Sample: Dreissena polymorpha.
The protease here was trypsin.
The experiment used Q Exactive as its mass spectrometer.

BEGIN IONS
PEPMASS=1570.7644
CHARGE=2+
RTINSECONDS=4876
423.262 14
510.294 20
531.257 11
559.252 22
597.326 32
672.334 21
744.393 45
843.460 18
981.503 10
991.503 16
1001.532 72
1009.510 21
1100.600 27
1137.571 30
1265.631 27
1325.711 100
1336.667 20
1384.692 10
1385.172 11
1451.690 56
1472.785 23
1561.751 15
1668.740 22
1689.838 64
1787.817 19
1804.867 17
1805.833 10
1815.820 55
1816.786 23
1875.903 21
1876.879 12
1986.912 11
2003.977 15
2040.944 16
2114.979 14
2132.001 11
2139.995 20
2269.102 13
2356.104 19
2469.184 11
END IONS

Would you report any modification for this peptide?
Yes, the peptide bears carbamidomethylation on C15.

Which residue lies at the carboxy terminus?
Lysine, i.e. K.

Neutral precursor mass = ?
It comes to 3139.514 Da, via (m/z − 1.00728) × 2.

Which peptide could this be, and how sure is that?
ISGDWILSHQQADGC(cam)FPQVGTVFSSYLK, 99%

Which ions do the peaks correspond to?
1325.711  y12
1001.532  y9
1689.838  y15
1451.690  b13
1815.820  b16
744.393  y6
597.326  y5
1137.571  b10
1100.600  y10
1265.631  b11
1472.785  y13
559.252  b5
1668.740  b15
1009.510  b9
1875.903  y17
672.334  b6
2139.995  b19
510.294  y4
1336.667  b12
2356.104  y21
1787.817  y16-NH3
843.460  y7
1804.867  y16
2040.944  b18
991.503  b9-H2O
1561.751  precursor-H2O^2
2003.977  y18
423.262  y3
2114.979  y19-NH3
2269.102  y20
2469.184  y22
2132.001  y19
531.257  a5
1986.912  y18-NH3
1384.692  y24^2

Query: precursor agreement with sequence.
The theoretical m/z is 1570.7609, which gives an error of +2.2 ppm.

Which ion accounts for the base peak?
It is y12 at m/z 1325.711: the last 12 residues (PQVGTVFSSYLK), charge 1+.

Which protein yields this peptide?
Alpha-2-macroglobulin (DPMN_107739, A0A9D4K7I7), residues 1211 to 1238 (not unique: other genes encoding it, 1).